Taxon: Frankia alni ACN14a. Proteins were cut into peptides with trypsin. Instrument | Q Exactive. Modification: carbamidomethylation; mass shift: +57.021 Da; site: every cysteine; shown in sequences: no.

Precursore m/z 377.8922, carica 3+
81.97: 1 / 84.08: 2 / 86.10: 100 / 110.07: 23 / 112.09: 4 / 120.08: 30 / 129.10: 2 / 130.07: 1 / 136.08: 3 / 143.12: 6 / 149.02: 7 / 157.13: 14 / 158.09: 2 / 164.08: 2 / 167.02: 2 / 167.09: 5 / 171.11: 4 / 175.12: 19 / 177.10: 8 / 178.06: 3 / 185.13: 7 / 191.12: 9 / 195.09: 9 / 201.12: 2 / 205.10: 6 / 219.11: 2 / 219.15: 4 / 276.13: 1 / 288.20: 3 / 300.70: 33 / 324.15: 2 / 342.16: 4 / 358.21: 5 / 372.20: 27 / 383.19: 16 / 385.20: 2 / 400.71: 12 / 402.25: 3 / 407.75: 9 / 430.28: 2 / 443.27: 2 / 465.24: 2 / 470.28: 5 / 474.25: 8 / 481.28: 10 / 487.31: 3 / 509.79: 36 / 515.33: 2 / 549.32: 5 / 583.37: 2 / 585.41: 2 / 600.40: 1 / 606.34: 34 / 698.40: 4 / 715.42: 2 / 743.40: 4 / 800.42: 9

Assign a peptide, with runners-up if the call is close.
* LGFVDIGVRR: 99%

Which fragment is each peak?
- 86.10: L/I immonium
- 112.09: R-NH3 immonium
- 120.08: F immonium
- 143.12: a2
- 158.09: y1-NH3
- 171.11: b2
- 175.12: y1
- 177.10: GF-CO internal
- 205.10: GF internal
- 300.70: y5++
- 358.21: y6++
- 407.75: y7++
- 470.28: y4-NH3
- 481.28: y8++
- 487.31: y4
- 509.79: y9++
- 583.37: y5-NH3
- 600.40: y5
- 698.40: y6-NH3
- 715.42: y6

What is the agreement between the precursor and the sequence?
The m/z calculates to 377.8926, so the error is -1.1 ppm.

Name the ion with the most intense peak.
At m/z 86.10: L/I immonium, corresponding to the immonium ion of leucine or isoleucine.